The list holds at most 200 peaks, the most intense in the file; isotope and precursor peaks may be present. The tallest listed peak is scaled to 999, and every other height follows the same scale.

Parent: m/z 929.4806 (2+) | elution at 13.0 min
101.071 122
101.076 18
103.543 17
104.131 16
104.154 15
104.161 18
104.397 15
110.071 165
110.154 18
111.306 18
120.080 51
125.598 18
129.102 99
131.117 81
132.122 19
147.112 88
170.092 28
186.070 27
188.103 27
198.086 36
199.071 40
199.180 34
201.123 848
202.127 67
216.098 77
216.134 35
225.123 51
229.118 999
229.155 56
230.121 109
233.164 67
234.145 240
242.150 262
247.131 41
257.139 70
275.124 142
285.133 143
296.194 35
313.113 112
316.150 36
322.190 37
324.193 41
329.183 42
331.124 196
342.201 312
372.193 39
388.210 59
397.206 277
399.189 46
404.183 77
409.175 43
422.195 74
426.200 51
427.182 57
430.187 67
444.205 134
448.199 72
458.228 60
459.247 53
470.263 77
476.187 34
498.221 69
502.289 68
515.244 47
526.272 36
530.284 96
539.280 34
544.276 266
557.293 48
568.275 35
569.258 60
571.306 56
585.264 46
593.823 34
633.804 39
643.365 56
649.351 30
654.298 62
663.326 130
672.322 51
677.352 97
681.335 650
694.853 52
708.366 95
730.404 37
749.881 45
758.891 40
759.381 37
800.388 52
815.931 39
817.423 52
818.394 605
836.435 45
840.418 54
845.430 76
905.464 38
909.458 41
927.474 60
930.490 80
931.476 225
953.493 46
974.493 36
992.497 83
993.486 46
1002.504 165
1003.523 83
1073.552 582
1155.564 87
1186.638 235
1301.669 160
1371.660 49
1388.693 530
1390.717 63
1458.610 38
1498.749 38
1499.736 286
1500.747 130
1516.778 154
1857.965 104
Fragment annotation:
m/z 147.112: y1 +K
m/z 234.145: y2 +S
m/z 397.206: y3 +Y
m/z 544.276: y4 +F
m/z 681.335: y5 +H
m/z 818.394: y6 +H
m/z 931.476: y7 +L
m/z 1002.504: y8 +A
m/z 1073.552: y9 +A
m/z 1186.638: y10 +I
m/z 593.823: y10(2+)
m/z 1301.669: y11 +D
m/z 1388.693: y12 +S
m/z 694.853: y12(2+)
m/z 758.891: y13(2+) +Q
m/z 229.118: b2 +DL
m/z 342.201: b3 +I
m/z 470.263: b4 +Q
m/z 557.293: b5 +S
m/z 672.322: b6 +D
m/z 927.474: b9 +IAA
m/z 129.102: y1-H2O
m/z 216.134: y2-H2O
m/z 526.272: y4-H2O
m/z 663.326: y5-H2O
m/z 800.388: y6-H2O
m/z 1371.660: y12-NH3
m/z 1498.749: y13-H2O
m/z 1499.736: y13-NH3
m/z 749.881: y13-H2O(2+)
m/z 324.193: b3-H2O
m/z 539.280: b5-H2O
m/z 909.458: b9-H2O
m/z 201.123: a2
m/z 188.103: internal QS-CO
m/z 198.086: internal QS-H2O
m/z 216.098: internal QS
m/z 242.150: internal IQ
m/z 247.131: internal HH-CO
m/z 257.139: internal HF-CO
m/z 275.124: internal HH
m/z 285.133: internal HF
m/z 313.113: internal QSD-H2O
m/z 316.150: internal SDI
m/z 329.183: internal IQS
m/z 331.124: internal QSD
m/z 388.210: internal LHH
m/z 422.195: internal HHF
m/z 444.205: internal IQSD
m/z 448.199: internal HFY
m/z 459.247: internal ALHH
m/z 101.071: imm(Q)
m/z 110.071: imm(H)
m/z 120.080: imm(F)
m/z 202.127: a2 iso1
m/z 230.121: b2 iso1
m/z 1500.747: y13-NH3 iso1
Assignment: DLIQSDIAALHHFYSK 99%
Modifications: none | Calculated monoisotopic mass: 1856.9421 Da | Precursor error: +2.4 ppm | Bond coverage: 14 of 15 | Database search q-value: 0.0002 | Residues whose order the peaks leave open: D1-L2

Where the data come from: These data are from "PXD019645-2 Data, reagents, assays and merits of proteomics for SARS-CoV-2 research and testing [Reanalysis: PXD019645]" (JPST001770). The study provides deep-scale proteomes of cell lines used in SARS-CoV-2 research (Calu-3, Caco-2, ACE2-transfected A549 and Vero E6) and follows proteome changes in Vero E6 cells on viral infection. It also builds spectral libraries for DIA and PRM assays of SARS-CoV-2 proteins. The peptides result from digestion with trypsin. Which instrument? Orbitrap Fusion Lumos.